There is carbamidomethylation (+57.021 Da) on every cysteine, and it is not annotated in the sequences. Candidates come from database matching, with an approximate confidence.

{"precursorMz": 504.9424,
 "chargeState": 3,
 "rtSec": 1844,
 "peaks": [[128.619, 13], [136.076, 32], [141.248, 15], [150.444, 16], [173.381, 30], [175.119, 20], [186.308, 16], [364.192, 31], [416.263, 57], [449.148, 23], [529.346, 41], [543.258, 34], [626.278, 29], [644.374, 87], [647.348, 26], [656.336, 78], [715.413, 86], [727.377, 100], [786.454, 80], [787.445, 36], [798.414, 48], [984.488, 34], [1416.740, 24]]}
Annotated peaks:
175.119	y1
416.263	y3
529.346	y4
644.374	y5
715.413	y6
786.454	y7
543.258	b5
656.336	b6
727.377	b7
364.192	b7^2+
798.414	b8
984.488	b10
Rank 1: GRVDDLAAADILQR (99%)
Error: -0.2 ppm
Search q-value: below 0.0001
Protein's organism: Ferrimicrobium acidiphilum
Residues whose order the peaks leave open: G1-D5, L12-Q13

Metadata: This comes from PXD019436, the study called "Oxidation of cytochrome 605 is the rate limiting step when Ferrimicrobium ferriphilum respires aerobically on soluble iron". The sample was obtained from Ferrimicrobium acidiphilum DSM 19497. The sample: strain: DSM 19497; material: cells. enzyme=trypsin. The mass spectrometer used was Orbitrap Fusion, with HCD as the fragmentation method.